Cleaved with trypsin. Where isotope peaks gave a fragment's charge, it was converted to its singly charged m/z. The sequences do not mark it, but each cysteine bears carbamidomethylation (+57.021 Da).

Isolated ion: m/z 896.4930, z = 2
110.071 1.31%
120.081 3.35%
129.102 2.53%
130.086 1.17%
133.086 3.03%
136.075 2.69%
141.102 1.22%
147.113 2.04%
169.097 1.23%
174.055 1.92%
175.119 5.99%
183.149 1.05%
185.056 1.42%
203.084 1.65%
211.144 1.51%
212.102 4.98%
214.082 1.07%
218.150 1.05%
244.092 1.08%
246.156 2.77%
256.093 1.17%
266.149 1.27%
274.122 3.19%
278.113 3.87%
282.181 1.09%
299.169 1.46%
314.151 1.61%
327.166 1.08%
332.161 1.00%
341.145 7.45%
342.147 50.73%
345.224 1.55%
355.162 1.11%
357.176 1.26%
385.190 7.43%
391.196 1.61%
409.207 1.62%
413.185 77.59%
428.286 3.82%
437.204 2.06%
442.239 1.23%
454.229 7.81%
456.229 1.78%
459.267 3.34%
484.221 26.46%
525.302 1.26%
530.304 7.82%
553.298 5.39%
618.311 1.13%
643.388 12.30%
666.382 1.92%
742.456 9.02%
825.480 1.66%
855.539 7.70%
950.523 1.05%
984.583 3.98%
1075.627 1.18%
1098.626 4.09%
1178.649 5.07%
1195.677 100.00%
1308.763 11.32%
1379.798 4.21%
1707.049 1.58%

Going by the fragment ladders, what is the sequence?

The precursor is at m/z 896.4930, its charge is 2+, and its neutral mass is 1790.971 Da.

The y-ion series, read from the C-terminus, with a start of 19.018 (water plus a proton):
y1 175.119: +156.101 = R
y2 246.156: +71.037 = A
y3 345.224: +99.068 = V
y4 459.267: +114.043 = N
y5 530.304: +71.037 = A
y6 643.388: +113.084 = L/I
y7 742.456: +99.068 = V
y8 855.539: +113.083 = L/I
y9 984.583: +129.044 = E
y10 1098.626: +114.043 = N
y11 1195.677: +97.051 = P
y12 1308.763: +113.086 = L/I
y13 1379.798: +71.035 = A
The last y ion falls 412.18 short of MH+, which corresponds to an unread stretch

Reading from the N-terminal end, the b series starts at a proton (1.007):
b? 342.147: +341.140 = an unread stretch
b? 413.185: +71.038 = A
b? 484.221: +71.036 = A

From these steps alone: {341.140}AALPNELVLANVAR. Each L may be isoleucine.

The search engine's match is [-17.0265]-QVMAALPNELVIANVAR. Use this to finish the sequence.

[-17.0265]-QVM weighs 341.141, for the gap of 341.140.
Calculated mass 1790.971 Da; observed 1790.971 Da.

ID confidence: firm
Explained peaks:
- y1 +R, 175.119
- y2 +A, 246.156
- y3 +V, 345.224
- y4 +N, 459.267
- y5 +A, 530.304
- y6 +I, 643.388
- y7 +V, 742.456
- y8 +L, 855.539
- y9 +E, 984.583
- y10 +N, 1098.626
- y11 +P, 1195.677
- y12 +L, 1308.763
- y13 +A, 1379.798
- b3 +[-17.0265]-QVM, 342.147
- b4 +A, 413.185
- b5 +A, 484.221
- y4-NH3, 442.239
- y11-NH3, 1178.649
- a3, 314.151
- a4, 385.190
- a5, 456.229
- int. LP-CO, 183.149
- int. MA, 203.084
- int. LP, 211.144
- int. PN, 212.102
- int. NE, 244.092
- int. MAA, 274.122
- int. ALP, 282.181
- int. IAN, 299.169
- int. PNE, 341.145
- int. NEL, 357.176
- int. LPNE, 454.229
- int. PNELV, 553.298
- int. PNELVI, 666.382